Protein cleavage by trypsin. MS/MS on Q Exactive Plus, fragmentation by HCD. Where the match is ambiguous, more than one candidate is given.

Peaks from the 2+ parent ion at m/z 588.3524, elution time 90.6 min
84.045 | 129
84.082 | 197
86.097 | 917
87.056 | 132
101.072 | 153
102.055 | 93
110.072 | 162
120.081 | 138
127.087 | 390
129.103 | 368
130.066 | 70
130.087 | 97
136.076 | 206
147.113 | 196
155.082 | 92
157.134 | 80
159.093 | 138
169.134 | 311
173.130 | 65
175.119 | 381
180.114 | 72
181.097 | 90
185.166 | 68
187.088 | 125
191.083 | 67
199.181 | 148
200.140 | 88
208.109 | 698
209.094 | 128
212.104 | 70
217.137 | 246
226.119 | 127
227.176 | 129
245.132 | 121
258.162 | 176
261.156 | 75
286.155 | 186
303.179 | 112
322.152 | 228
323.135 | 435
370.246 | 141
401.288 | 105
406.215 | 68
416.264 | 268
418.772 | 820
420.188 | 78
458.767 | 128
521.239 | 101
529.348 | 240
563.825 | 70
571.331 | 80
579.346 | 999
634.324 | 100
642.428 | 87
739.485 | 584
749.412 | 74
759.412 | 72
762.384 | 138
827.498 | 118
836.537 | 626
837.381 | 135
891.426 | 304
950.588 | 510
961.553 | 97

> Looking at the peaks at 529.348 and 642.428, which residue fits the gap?
gap=113.080; residue=leucine or isoleucine (L/I); residue mass=113.084

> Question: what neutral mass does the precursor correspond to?
1174.690 Da, found by subtracting 1.00728 from the m/z and multiplying the difference by 2.

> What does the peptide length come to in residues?
The peptide has 10 residues.

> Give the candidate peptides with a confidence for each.
QPNPPLILQR
Confidence: almost certain, 99%

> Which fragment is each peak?
175.119 [y1+ +R], 303.179 [y2+ +Q], 416.264 [y3+ +L], 529.348 [y4+ +I], 642.428 [y5+ +L], 739.485 [y6+ +P], 370.246 [y6++], 836.537 [y7+ +P], 418.772 [y7++], 950.588 [y8+ +N], 226.119 [b2+ +QP], 286.155 [y2-NH3+], 208.109 [b2-H2O+], 209.094 [b2-NH3+], 322.152 [b3-H2O+], 323.135 [b3-NH3+], 420.188 [b4-NH3+], 101.072 [a1+], 579.346 [p-H2O++], 199.181 [internal LI-CO], 212.104 [internal PN], 227.176 [internal LI], 84.045 [imm Q-NH3], 86.097 [imm L/I], 87.056 [imm N]

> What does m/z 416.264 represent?
m/z 416.264 is assigned as y3+, that is, the last 3 residues (LQR), charge 1+.

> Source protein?
E3 ubiquitin-protein ligase HUWE1 (Huwe1, Q7TMY8), residues 2570 to 2579.

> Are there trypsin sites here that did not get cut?
Missed cleavages: none.

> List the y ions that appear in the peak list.
y1, y2, y3, y4, y5, y6, y7 and y8.